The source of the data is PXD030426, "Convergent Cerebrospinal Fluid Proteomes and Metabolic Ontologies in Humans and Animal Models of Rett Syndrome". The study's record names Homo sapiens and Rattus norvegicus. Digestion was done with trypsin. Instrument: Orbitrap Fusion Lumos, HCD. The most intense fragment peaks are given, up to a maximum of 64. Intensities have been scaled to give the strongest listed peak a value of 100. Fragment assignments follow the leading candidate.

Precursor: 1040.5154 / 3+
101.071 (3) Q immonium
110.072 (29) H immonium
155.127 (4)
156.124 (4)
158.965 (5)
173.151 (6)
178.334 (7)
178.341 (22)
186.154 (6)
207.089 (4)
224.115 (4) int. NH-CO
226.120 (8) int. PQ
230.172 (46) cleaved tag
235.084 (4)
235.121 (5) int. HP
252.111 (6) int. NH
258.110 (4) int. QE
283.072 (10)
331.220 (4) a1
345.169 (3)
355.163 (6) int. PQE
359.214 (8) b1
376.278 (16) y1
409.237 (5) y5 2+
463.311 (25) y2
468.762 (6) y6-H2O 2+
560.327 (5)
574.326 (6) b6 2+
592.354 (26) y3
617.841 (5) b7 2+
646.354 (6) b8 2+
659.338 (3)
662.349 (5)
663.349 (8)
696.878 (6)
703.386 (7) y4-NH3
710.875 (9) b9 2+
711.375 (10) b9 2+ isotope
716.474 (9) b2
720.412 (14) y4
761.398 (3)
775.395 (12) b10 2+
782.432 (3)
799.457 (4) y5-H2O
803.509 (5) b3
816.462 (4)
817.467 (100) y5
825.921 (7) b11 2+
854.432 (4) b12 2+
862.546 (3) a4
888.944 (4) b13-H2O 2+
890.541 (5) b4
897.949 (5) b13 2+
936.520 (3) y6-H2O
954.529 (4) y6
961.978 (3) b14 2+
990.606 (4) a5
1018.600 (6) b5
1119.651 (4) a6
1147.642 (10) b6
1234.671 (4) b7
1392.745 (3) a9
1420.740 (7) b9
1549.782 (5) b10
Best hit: [+229.1629]-EK[+229.1629]SSQESGEETGSQENHPQESK[+229.1629], confident
Modifications: a TMT 6/10/11-plex tag on the N-terminus, a TMT 6/10/11-plex tag on K2 and a TMT 6/10/11-plex tag on K22 | Theoretical neutral mass: 3118.5259 Da | Residues the ladder does not order: E15-N16